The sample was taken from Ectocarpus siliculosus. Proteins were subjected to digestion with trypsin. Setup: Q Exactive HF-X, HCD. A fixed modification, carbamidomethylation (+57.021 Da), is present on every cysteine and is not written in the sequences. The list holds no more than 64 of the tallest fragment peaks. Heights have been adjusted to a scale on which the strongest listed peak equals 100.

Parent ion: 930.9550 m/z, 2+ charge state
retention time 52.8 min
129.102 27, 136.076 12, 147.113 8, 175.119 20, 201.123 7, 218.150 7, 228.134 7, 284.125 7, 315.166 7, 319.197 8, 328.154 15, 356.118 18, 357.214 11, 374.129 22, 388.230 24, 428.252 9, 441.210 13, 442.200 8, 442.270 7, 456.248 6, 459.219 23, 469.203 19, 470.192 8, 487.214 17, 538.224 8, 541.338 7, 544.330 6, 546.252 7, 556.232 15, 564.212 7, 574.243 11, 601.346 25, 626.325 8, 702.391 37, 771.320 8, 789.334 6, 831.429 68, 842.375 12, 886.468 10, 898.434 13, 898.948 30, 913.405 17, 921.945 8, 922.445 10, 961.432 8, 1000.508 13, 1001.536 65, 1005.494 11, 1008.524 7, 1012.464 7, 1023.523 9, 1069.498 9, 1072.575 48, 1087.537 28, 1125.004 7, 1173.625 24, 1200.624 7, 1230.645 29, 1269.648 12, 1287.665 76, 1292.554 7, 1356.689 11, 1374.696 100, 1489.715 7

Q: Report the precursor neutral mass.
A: With 1.00728 as the proton mass, (m/z − 1.00728) × 2 = 1859.895 Da.

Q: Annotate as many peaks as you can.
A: 175.119 is y1 +R; 388.230 is y4 +GGV; 601.346 is y7 +GGV; 702.391 is y8 +T; 831.429 is y9 +E; 1001.536 is y11 +AV; 1072.575 is y12 +A; 1173.625 is y13 +T; 1230.645 is y14 +G; 1287.665 is y15 +G; 1374.696 is y16 +S; 374.129 is b5; 487.214 is b6 +L; 574.243 is b7 +S; 789.334 is b10 +GGT; 1269.648 is y15-H2O; 1356.689 is y16-H2O; 356.118 is b5-H2O; 469.203 is b6-H2O; 556.232 is b7-H2O; 771.320 is b10-H2O; 842.375 is b11-H2O; 913.405 is b12-H2O; 1012.464 is b13-H2O; 459.219 is a6; 546.252 is a7; 921.945 is precursor-H2O++; 922.445 is precursor-NH3++; 201.123 is int(LS); 228.134 is int(GGL); 315.166 is int(SGGL)

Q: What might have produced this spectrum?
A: DGSGGLSGGTAAVETGGVGGVR, confident, 99%

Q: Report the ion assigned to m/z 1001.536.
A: Ion: y11. m/z: 1001.536. Corresponds to the last 11 residues (AVETGGVGGVR), charge 1+.

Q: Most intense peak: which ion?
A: That's y16 at m/z 1374.696, in other words the last 16 residues (SGGTAAVETGGVGGVR), charge 1+.

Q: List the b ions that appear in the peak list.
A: b5, b6, b7 and b10.

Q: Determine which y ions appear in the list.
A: y1, y4, y7, y8, y9, y11, y12, y13, y14, y15 and y16.